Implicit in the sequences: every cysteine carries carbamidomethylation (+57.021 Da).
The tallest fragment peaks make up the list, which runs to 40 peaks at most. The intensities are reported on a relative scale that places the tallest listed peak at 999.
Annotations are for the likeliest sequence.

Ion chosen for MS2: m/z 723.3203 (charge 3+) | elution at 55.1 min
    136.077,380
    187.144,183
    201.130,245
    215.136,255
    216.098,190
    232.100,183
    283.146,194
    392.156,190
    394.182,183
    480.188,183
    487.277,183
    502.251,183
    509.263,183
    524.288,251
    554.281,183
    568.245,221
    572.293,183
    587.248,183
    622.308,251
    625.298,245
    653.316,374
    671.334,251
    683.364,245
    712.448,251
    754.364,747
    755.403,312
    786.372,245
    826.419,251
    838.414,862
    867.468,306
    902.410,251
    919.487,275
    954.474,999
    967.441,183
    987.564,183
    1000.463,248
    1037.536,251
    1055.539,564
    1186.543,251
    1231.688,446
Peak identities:
| m/z | ion |
|---|---|
| 524.288 | y4 |
| 653.316 | y5 +E |
| 754.364 | y6 +T |
| 867.468 | y7 +L |
| 954.474 | y8 +S |
| 1055.539 | y9 +T |
| 1037.536 | y9-18 |
| 136.077 | immonium Y |
Candidates, best first:
  YQSSQSGDEMTSLTEYVSR: 0.90
Formula: C89H138N24O37S; Calculated monoisotopic mass: 2166.9375 Da; Mass error: +0.7 ppm; Bonds covered: 6 of 18; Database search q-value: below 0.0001

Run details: The sample was sourced from Cyprinus carpio. The sample: material: skin mucus; treatment: non-exposed control; group: non-exposed control. Digest: trypsin. Note that the instrument was TripleTOF 5600.